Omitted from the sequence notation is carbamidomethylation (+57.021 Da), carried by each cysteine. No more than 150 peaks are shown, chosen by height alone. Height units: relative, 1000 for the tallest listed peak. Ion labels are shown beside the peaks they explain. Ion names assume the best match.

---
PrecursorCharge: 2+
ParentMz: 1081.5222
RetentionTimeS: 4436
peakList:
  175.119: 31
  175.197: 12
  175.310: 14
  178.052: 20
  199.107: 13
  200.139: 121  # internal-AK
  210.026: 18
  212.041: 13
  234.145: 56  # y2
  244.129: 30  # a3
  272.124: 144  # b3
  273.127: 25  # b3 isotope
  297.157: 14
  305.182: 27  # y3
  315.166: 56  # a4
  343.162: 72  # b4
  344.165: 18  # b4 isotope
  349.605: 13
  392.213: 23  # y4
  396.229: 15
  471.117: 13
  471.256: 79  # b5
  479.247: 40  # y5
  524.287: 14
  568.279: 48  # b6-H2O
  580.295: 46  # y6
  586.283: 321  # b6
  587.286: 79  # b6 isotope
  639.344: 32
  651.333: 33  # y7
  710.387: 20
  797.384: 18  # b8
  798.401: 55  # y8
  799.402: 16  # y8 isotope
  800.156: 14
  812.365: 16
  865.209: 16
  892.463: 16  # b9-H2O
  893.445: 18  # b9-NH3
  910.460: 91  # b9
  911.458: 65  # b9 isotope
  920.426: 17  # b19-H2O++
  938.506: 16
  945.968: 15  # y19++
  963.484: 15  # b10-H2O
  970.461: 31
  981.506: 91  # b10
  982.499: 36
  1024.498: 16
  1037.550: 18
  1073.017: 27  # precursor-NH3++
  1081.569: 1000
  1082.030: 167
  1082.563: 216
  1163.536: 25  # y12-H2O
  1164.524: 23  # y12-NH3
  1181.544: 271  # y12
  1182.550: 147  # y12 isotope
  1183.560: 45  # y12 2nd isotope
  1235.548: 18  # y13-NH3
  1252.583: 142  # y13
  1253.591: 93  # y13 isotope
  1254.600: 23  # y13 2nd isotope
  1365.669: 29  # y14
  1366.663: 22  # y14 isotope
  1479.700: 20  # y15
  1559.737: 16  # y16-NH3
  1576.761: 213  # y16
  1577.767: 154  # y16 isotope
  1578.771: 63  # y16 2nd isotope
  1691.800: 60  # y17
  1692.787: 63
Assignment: DGVAKDPNIAPNGDFATSSASK
Confidence: 0.99
Lower-ranked matches: none
Modifications: none
Elemental formula: C91H144N26O35
Precursor mass error: +0.5 ppm
Share of listed intensity explained: 62%
Bonds covered: 15 of 21
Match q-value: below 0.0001
Protein's organism: Leishmania tarentolae

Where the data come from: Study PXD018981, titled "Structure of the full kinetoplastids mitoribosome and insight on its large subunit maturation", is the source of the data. The study's record names Leishmania tarentolae and Trypanosoma cruzi cruzi. The proteins were cleaved with trypsin. Mass spectrometer Q Exactive, fragmentation HCD.